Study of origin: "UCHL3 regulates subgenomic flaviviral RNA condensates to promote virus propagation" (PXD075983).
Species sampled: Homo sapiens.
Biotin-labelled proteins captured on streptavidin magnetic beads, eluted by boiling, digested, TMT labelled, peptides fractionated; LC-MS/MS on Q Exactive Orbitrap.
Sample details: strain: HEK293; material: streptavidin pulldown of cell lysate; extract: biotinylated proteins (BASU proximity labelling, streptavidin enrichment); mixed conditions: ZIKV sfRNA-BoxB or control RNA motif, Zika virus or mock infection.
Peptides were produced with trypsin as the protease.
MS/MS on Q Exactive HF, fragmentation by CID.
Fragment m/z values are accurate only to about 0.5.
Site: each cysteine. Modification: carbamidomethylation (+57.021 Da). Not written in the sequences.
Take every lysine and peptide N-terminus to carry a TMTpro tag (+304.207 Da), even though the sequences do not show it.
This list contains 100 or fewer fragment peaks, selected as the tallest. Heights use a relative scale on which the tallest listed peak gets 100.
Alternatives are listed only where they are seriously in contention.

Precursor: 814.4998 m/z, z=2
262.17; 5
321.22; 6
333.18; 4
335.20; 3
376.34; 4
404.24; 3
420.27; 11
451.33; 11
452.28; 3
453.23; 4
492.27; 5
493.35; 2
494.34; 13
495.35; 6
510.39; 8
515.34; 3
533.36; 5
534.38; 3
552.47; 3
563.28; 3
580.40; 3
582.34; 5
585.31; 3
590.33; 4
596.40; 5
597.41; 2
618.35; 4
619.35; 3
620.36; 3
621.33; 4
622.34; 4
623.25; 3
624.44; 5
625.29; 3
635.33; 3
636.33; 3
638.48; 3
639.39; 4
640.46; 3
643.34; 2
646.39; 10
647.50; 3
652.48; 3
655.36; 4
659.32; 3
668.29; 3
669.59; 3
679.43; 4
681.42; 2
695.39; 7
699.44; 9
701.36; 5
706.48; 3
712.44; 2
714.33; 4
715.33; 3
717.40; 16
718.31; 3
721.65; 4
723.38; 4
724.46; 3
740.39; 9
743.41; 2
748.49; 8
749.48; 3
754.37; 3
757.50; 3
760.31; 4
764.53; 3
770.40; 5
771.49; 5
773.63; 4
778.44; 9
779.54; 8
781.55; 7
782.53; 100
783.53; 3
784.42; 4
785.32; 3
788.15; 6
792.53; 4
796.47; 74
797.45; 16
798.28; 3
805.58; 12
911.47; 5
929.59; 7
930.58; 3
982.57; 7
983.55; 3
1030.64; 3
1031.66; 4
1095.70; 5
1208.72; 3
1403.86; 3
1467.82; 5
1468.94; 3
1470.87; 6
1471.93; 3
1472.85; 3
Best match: DILAVLTM[Oxidation]K (almost certain, 99%)
Precursor error: -1.5 ppm
Intensity explained: 20%
From protein: Heat shock 70 kDa protein 14 (HSPA14, Q0VDF9)
Protein's organism: Homo sapiens
Peak labels: b1 (420.27); y1 (451.33); y1+i (452.28); b2-H2O (515.34); b2 (533.36); a3 (618.35); b3 (646.39); b3+i (647.50); y3-H2O (681.42); y3 (699.44); b4 (717.40); b4+i (718.31); prec-H2O^2 (805.58); b6 (929.59); b6+i (930.58); y6 (982.57); y6+i (983.55); b7 (1030.64); y7 (1095.70); y8 (1208.72)